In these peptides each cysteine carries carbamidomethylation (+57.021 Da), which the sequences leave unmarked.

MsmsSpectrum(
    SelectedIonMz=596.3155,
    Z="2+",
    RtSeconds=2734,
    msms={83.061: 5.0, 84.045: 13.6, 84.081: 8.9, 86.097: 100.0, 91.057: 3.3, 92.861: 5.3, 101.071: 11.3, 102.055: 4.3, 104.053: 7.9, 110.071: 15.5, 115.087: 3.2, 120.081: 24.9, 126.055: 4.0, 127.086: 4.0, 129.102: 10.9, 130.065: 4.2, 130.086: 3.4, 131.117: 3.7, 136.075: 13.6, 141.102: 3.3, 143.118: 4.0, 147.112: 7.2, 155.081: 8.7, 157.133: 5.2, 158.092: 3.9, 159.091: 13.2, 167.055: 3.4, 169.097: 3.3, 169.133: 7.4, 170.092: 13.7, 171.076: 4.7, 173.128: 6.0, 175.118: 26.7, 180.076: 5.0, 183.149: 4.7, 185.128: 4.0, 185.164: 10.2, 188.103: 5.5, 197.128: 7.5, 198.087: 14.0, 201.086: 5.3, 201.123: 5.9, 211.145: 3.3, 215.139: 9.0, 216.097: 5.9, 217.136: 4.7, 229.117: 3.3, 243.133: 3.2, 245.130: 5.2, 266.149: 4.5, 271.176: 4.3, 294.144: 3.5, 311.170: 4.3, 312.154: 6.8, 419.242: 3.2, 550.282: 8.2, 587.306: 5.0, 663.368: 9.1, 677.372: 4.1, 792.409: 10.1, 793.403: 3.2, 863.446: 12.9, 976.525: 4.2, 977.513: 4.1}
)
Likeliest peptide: QSLAEIMMIR
Confidence: 99%
Competing matches: none close
Modifications: none
Formula: C50H90N14O15S2
Error: +1.1 ppm
Intensity explained: 57%
Bond coverage: 7 of 9
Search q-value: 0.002
From protein: Zinc metalloprotease (LMG27198_21290, A0A9W6GU81)
Observed mass: 1190.616 Da
Residues whose order the peaks leave open: Q1-S2, M8-I9
Assignments: immonium E-H2O 84.05 | immonium L/I 86.10 | a1 101.07 | immonium E 102.06 | immonium M 104.05 | int. LA-CO 157.13 | y1-NH3 158.09 | int. SL-CO 173.13 | y1 175.12 | int. LA 185.13 | a2 188.10 | b2-H2O 198.09 | int. AE 201.09 | int. SL 201.12 | int. EI-CO 215.14 | b2 216.10 | int. IM-CO 217.14 | int. EI 243.13 | int. IM 245.13 | y2-NH3 271.18 | b3-H2O 311.17 | b3-NH3 312.15 | y3 419.24 | y4 550.28 | parent-H2O 2+ 587.31 | y5 663.37 | y6 792.41 | y7 863.45 | y8 976.53

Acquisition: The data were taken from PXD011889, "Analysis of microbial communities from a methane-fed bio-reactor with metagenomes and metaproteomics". Microbial communities from a methane-fed bioreactor using selenate as the electron acceptor were studied to link community members to methane oxidation and selenate reduction. Metagenomes from biological replicates served as the protein database for metaproteomic detection of expressed proteins. Recorded for this sample: organism: bioreactor microbial community (Methylocystis, Pseudoxanthomonas, Meiothermus); treatment: methane with selenate as electron acceptor. The proteins were cleaved with trypsin. Fragmentation: HCD; instrument: Q Exactive Plus.